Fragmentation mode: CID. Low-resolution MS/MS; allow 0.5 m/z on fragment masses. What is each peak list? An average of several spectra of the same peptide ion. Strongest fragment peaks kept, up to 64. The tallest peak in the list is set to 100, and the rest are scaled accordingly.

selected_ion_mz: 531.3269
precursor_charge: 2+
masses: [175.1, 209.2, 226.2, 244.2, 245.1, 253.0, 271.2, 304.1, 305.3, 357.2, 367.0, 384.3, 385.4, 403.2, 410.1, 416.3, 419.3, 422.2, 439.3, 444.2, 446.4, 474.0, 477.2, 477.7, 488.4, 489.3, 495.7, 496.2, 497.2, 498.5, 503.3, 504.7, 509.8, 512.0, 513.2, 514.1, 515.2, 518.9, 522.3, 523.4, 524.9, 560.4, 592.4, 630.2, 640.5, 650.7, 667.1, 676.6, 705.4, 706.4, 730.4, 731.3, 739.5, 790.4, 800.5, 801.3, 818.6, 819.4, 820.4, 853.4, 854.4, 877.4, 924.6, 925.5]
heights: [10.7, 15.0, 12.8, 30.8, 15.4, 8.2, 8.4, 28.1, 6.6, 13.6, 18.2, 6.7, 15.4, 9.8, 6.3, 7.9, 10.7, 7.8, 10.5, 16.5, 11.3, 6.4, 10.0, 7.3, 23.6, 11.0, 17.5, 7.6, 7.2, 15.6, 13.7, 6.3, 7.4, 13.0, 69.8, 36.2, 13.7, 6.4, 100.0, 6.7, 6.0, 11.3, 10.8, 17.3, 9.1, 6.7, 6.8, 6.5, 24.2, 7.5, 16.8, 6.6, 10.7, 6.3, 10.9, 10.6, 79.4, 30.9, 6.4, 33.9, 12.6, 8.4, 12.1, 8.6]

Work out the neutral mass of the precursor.
First m/z − 1.00728, then × 2: 1060.639 Da.

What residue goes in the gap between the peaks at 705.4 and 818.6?
The difference is 113.2, which corresponds to leucine or isoleucine (L/I), residue mass 113.1.

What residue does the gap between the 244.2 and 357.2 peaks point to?
Spacing 113.0 -> leucine or isoleucine (L/I), residue mass 113.1.

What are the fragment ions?
  244.2 y(2)
  357.2 y(3)
  640.5 y(6)
  739.5 y(7)
  853.4 y(8)
  924.6 y(9)
  209.2 b(2)
  422.2 b(4)
  592.4 b(6)
  705.4 b(7)
  818.6 b(8)
  226.2 y(2)-H2O
  800.5 b(8)-H2O
  522.3 p-H2O++
  706.4 b(7) M+1
  819.4 b(8) M+1
  854.4 y(8) M+1
  925.5 y(9) M+1

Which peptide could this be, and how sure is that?
1) HANVGLIIPK | 99%

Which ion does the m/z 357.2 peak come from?
The ion y(3) gives the peak at m/z 357.2; it corresponds to the last 3 residues (IPK), charge 1+.

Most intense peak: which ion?
The m/z 522.3 peak is p-H2O++, meaning the whole peptide after loss of water.

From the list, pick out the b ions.
b2, b4, b6, b7 and b8.

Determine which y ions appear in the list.
y2, y3, y6, y7, y8 and y9.